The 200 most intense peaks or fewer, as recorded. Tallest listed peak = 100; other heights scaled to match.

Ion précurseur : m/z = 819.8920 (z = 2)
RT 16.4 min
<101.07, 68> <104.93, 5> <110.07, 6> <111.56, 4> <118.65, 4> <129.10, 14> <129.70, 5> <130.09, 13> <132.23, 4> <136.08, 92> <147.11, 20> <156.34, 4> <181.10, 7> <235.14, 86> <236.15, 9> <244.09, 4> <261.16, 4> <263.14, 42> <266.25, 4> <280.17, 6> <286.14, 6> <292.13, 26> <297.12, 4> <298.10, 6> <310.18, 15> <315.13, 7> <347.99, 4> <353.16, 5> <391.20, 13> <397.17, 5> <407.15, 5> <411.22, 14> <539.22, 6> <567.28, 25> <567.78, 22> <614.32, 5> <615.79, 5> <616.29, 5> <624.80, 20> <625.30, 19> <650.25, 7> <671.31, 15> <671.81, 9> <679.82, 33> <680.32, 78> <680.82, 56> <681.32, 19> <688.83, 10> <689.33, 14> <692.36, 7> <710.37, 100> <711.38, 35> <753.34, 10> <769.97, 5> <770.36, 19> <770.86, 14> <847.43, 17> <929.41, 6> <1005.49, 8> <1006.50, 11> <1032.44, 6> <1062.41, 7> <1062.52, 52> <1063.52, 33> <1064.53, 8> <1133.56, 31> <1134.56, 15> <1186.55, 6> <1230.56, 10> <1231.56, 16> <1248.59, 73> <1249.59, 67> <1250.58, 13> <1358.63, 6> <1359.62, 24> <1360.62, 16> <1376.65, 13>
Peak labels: 147.11 y1, 310.18 y2, 411.22 y3, 710.37 y6, 847.43 y7, 1005.49 y9, 1062.52 y10, 1133.56 y11, 567.28 y11++, 1248.59 y12, 624.80 y12++, 1376.65 y13, 688.83 y13++, 770.36 y14++, 263.14 b2, 391.20 b3, 929.41 b9, 129.10 y1-H2O, 130.09 y1-NH3, 692.36 y6-H2O, 1231.56 y12-NH3, 615.79 y12-H2O++, 1358.63 y13-H2O, 1359.62 y13-NH3, 679.82 y13-H2O++, 680.32 y13-NH3++, 235.14 a2, 244.09 int(QN(deam)), 292.13 int(YQ), 315.13 int(QN(deam)A), 353.16 int(GGTH), 101.07 Imm-Q, 110.07 Imm-H, 136.08 Imm-Y, 236.15 a2 isotope, 567.78 y11++ isotope, 616.29 y12-H2O++ isotope, 625.30 y12++ isotope, 680.82 y13-NH3++ isotope, 681.32 y13-NH3++ 2nd isotope, 689.33 y13++ isotope, 711.38 y6 isotope, 770.86 y14++ isotope, 1063.52 y10 isotope, 1064.53 y10 2nd isotope, 1134.56 y11 isotope, 1249.59 y12 isotope, 1250.58 y12 2nd isotope, 1360.62 y13-NH3 isotope
Top candidate: VYQN(deam)AGGTHPTTTYK (confidence 99%)
Chemical formula: C72H107N19O25; Precursor mass error: +0.5 ppm; Share of listed intensity explained: 88%; Protein match: Immunogenic protein MPT64 (mpt64, P9WIN9); Organism: Mycobacterium tuberculosis; Precursor neutral mass: 1637.769 Da

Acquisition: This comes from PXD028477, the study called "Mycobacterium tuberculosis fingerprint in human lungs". The study covers Homo sapiens and Mycobacterium tuberculosis H37Rv. Experimental condition: material: exhaled breath condensate; extract: total protein, trypsin digest. Enzyme used for proteolysis: trypsin. Instrument = Q Exactive HF-X.